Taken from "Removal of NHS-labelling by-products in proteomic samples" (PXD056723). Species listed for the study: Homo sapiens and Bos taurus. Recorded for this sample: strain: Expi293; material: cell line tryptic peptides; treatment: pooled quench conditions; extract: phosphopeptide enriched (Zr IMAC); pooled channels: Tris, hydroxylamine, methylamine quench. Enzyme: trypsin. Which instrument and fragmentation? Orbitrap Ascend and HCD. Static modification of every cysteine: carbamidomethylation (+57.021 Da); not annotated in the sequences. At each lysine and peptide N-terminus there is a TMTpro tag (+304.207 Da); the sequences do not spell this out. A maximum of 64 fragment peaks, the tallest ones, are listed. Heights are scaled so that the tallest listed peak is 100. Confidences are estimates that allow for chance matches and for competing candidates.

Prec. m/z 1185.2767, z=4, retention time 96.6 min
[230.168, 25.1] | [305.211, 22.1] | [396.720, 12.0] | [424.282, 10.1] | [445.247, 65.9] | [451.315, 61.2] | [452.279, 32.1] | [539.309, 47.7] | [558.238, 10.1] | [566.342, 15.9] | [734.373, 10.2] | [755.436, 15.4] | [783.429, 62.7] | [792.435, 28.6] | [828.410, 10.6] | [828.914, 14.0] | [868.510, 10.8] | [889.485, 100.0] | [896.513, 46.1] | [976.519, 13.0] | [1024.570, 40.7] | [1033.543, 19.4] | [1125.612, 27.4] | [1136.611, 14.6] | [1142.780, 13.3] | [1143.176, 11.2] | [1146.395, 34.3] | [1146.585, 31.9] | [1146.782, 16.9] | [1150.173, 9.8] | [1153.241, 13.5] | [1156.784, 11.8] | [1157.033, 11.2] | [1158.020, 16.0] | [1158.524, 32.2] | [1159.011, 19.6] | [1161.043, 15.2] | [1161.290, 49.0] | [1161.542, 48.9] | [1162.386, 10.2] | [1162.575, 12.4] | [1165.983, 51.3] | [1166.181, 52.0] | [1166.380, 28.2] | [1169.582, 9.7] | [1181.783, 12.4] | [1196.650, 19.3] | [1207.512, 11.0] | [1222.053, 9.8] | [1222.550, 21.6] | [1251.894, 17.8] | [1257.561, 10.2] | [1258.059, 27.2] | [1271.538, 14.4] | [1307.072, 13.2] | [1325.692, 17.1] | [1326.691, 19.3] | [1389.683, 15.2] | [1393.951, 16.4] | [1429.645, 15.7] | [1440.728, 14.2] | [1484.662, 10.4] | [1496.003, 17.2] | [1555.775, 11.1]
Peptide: FSPFLQTAEDNTQDEVAGAPADHHGPS(+79.97)DEEQGSPPEDK, probability 98%
Modified residues: phosphorylation on S27 | Elemental formula: C187[13C]14H300N49[15N]4O77P | Error: -10.6 ppm | Cleavages seen: 15 of 37 | Precursor neutral mass: 4737.078 Da | Order not fixed by the main ion series: P3-F4, N11-Q31, P35-E36
Explained peaks:
451.315 y1 +K
566.342 y2 +D
792.435 y4 +PE
396.720 y4^2
889.485 y5 +P
445.247 y5^2
976.519 y6 +S
1033.543 y7 +G
452.279 b1 +F
539.309 b2 +S
783.429 b4 +PF
896.513 b5 +L
1024.570 b6 +Q
1125.612 b7 +T
1196.650 b8 +A
1325.692 b9 +E
1440.728 b10 +D
1158.020 y19-H3PO4^2
1222.053 y21-H3PO4^2
1257.561 y22-H3PO4^2
424.282 a1
755.436 a4
558.238 int PADHH
305.211 tag ion
1158.524 y19-H3PO4^2 M+1
1222.550 y21-H3PO4^2 M+1
1258.059 y22-H3PO4^2 M+1
1326.691 b9 M+1